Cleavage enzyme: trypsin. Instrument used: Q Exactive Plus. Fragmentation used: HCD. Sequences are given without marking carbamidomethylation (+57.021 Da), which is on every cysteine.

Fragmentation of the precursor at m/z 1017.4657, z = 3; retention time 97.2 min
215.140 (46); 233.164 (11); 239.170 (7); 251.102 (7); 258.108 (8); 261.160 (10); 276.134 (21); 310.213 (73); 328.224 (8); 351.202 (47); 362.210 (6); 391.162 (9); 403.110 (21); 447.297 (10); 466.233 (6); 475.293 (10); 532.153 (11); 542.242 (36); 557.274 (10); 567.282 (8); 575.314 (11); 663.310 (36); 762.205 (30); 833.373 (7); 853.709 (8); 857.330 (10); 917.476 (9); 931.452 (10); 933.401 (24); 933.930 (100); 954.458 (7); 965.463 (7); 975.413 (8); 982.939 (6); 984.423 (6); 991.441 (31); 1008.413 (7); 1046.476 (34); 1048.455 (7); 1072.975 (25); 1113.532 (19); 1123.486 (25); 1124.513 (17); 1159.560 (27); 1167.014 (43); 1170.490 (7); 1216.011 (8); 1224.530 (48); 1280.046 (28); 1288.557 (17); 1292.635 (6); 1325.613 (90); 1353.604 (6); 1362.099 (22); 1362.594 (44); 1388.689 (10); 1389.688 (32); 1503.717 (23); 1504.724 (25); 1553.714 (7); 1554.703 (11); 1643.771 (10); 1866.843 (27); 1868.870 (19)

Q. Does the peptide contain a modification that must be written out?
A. Nope.

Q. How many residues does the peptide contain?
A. The peptide has 26 residues.

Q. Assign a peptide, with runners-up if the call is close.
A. ITIFQDSTYDPTDLDPDNRFETDFGK (prob. 0.99)

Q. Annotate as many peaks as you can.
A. y3 351.202 | y4 466.233 | y5 567.282 | y9 1113.532 | y9^2+ 557.274 | y11 1325.613 | y11^2+ 663.310 | y13 1553.714 | y16 1866.843 | y16^2+ 933.930 | y17^2+ 991.441 | y18^2+ 1072.975 | y19^2+ 1123.486 | y20^2+ 1167.014 | y21^2+ 1224.530 | y22^2+ 1288.557 | y23^2+ 1362.099 | b2 215.140 | b3 328.224 | b4 475.293 | y17-17^2+ 982.939 | y21-17^2+ 1216.011 | y22-17^2+ 1280.046 | b3-18 310.213 | a4 447.297 | int. IF-28 233.164 | int. IF 261.160 | int. FQ 276.134 | int. TIF 362.210 | int. FQD 391.162 | int. PTDLD 542.242 | y23^2+ 13C 1362.594